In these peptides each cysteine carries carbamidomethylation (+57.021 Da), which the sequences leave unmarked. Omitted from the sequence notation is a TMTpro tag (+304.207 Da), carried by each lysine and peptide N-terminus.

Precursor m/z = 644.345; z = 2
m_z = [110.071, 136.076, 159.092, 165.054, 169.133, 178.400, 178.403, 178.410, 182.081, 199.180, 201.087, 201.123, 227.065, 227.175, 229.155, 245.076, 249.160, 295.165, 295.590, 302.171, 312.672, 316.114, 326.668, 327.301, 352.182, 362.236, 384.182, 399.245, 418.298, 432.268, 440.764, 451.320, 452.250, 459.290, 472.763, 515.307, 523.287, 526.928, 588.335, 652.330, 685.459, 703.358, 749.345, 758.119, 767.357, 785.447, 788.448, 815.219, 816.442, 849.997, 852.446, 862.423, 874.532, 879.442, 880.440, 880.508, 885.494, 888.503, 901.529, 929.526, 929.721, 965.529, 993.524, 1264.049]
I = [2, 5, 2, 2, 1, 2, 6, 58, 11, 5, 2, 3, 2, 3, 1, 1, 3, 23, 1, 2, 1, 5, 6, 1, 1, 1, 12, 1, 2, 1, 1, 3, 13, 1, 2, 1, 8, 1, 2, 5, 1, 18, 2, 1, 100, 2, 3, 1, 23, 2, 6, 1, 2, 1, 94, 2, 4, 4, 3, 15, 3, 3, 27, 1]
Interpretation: M[Oxidation]AEDLILY (99%)
Matched intensity: 71% | Backbone bonds with an ion: 7 of 7 | Source protein: Argininosuccinate lyase (ASL, P04424) | Protein positions: 256-263 | Observed mass: 1286.675 Da | Specificity: one end was not made by the enzyme | Order not fixed by the main ion series: none
Fragment annotation:
m/z 136.08: imm Y
m/z 182.08: y1
m/z 199.18: int(LI-CO)
m/z 201.09: int(AE)
m/z 227.07: int(ED-H2O)
m/z 227.18: int(LI)
m/z 245.08: int(ED)
m/z 295.17: y2
m/z 316.11: int(AED)
m/z 452.25: b1
m/z 459.29: b2-CH4SO
m/z 523.29: b2
m/z 588.34: b3-CH4SO
m/z 652.33: b3
m/z 703.36: b4-CH4SO
m/z 749.35: b4-H2O
m/z 767.36: b4
m/z 816.44: b5-CH4SO
m/z 852.45: a5
m/z 862.42: b5-H2O
m/z 880.44: b5
m/z 929.53: b6-CH4SO
m/z 965.53: a6
m/z 993.52: b6

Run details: The sample originates from Homo sapiens. Sample details: strain: HCT116; material: cell lysate; extract: soluble fraction after 48-58 °C heat gradient; multiplexed treatments: water control, O-acetyl-ADP-ribose, ADP-ribose, nicotinamide, NAD, AMP (1 mM each). Enzyme: trypsin. MS/MS on Orbitrap Fusion Lumos, fragmentation by HCD.